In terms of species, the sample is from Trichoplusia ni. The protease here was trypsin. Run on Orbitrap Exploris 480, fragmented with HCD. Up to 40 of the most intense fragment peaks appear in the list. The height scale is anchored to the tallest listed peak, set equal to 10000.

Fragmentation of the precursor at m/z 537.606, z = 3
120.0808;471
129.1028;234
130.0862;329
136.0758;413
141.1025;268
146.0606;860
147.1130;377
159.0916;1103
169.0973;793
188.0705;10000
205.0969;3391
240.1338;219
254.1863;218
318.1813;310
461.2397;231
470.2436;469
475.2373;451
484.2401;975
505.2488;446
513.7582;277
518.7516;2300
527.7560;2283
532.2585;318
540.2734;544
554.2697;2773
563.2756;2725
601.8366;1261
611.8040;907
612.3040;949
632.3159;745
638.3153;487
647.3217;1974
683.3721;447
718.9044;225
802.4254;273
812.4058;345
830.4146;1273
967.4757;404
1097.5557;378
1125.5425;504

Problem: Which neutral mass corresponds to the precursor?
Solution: Computed: 1609.796 Da. Method: (m/z − 1.00728) × 3.

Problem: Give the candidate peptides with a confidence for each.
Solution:
- AREAGFPTHSAPAIW, probability 99%

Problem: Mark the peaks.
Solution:
* 205.10 = y1
* 318.18 = y2
* 632.32 = b6
* 830.41 = b8
* 967.48 = b9
* 484.24 = b9^2+
* 527.76 = b10^2+
* 1125.54 = b11
* 563.28 = b11^2+
* 611.80 = b12^2+
* 647.32 = b13^2+
* 812.41 = b8-H2O
* 475.24 = b9-H2O^2+
* 518.75 = b10-H2O^2+
* 554.27 = b11-H2O^2+
* 638.32 = b13-H2O^2+
* 802.43 = a8
* 1097.56 = a11
* 141.10 = int(AP-CO)
* 169.10 = int(AP)
* 240.13 = int(APA)
* 120.08 = imm(F)
* 159.09 = imm(W)
* 612.30 = b12^2+ M+1

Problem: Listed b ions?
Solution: b6, b8, b9, b10, b11, b12 and b13.

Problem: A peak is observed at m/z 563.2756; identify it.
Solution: m/z 563.2756: b11^2+, the first 11 residues (AREAGFPTHSA), charge 2+.